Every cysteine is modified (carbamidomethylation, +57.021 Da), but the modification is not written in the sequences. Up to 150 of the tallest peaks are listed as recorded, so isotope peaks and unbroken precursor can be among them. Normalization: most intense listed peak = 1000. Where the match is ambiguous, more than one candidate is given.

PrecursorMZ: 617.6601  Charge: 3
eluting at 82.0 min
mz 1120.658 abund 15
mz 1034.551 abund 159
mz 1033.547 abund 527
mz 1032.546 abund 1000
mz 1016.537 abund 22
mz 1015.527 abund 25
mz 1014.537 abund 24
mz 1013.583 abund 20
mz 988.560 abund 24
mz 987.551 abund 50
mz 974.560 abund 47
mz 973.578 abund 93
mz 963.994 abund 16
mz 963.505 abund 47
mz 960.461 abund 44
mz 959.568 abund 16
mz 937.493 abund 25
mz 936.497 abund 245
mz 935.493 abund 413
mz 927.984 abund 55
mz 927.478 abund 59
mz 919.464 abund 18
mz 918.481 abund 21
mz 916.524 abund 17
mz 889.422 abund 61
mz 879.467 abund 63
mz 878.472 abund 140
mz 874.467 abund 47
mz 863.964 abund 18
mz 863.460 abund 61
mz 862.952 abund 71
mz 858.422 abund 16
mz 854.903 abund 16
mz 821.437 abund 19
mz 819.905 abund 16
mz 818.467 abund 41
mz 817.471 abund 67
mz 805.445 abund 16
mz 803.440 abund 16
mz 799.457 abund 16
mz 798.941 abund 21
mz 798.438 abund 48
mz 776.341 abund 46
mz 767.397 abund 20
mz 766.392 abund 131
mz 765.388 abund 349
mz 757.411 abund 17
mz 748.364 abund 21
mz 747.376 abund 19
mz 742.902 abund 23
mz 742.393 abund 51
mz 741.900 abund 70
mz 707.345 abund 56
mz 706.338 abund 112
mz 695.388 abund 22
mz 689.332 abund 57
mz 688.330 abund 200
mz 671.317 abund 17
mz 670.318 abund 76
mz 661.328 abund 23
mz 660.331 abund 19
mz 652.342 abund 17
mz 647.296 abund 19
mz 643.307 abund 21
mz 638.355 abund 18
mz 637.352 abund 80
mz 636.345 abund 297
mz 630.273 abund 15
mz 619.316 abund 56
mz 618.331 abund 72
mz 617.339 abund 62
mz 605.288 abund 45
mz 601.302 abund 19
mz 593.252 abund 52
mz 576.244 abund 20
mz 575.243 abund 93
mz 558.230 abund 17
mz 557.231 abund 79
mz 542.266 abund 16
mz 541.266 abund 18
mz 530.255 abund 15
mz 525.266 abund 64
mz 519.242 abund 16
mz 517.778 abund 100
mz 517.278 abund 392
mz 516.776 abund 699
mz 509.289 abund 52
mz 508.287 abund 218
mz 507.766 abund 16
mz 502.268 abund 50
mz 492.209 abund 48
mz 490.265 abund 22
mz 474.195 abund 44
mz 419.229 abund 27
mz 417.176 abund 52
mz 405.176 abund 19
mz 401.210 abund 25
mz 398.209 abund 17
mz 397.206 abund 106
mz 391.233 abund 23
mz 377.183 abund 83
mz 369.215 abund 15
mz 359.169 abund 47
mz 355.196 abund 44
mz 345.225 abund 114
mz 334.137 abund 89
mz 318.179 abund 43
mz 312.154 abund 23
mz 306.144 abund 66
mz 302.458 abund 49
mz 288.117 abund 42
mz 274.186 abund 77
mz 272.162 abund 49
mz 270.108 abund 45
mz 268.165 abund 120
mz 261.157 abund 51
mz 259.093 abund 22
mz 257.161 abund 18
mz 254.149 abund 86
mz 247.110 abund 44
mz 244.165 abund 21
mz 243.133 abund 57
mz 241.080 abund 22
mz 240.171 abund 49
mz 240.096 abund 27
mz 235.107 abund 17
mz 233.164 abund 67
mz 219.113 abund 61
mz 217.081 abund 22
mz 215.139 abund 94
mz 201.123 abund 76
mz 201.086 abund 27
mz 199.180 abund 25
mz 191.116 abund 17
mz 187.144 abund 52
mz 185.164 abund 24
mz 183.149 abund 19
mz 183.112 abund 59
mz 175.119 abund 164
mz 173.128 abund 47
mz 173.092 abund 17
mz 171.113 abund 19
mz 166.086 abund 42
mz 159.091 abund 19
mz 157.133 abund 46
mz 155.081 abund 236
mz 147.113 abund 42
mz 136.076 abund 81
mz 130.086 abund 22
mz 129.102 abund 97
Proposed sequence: ISAFADTIPGLEQYAVR (prob. 99%)
Mods: none; Calculated mass: 1849.9574 Da; Error: +0.6 ppm; Intensity explained: 72%; Bonds covered: 15 of 16; Taxon: Nasonia vitripennis; Precursor neutral mass: 1849.958 Da; Residues the ladder does not order: I1-S2
Annotated peaks:
136.076: immonium Y
155.081: internal-PG
171.113: internal-GL
173.128: a2
175.119: y1
183.112: b2-H2O
187.144: internal-TI-CO
191.116: internal-AF-CO
201.123: b2
215.139: internal-TI
217.081: internal-DT
219.113: internal-AF
235.107: internal-YA
243.133: internal-LE
244.165: a3
254.149: b3-H2O
257.161: y2-NH3
268.165: internal-IPG
270.108: internal-ADT-H2O
272.162: b3
274.186: y2
288.117: internal-ADT
306.144: internal-SAF
334.137: internal-FAD
345.225: y3
369.215: internal-TIPG
377.183: internal-SAFA
391.233: a4
397.206: internal-PGLE
398.209: internal-PGLE+i
405.176: internal-AFAD
419.229: b4
490.265: b5
492.209: internal-EQYA
508.287: y4
509.289: y4+i
516.776: y9²⁺
517.278: y9²⁺+i
517.778: y9²⁺+2i
525.266: internal-PGLEQ
605.288: b6
619.316: y5-NH3
636.345: y5
637.352: y5+i
638.355: y5+2i
688.330: b7-H2O
689.332: b7-H2O+i
706.338: b7
707.345: b7+i
747.376: y6-H2O
748.364: y6-NH3
765.388: y6
766.392: y6+i
767.397: y6+2i
878.472: y7
879.467: y7+i
935.493: y8
936.497: y8+i
937.493: y8+2i
1014.537: y9-H2O
1015.527: y9-NH3
1016.537: y9-NH3+i
1032.546: y9
1033.547: y9+i
1034.551: y9+2i

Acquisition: Biological source: Nasonia vitripennis. Peptides were produced with trypsin as the protease. The measurements were made on Q Exactive HF.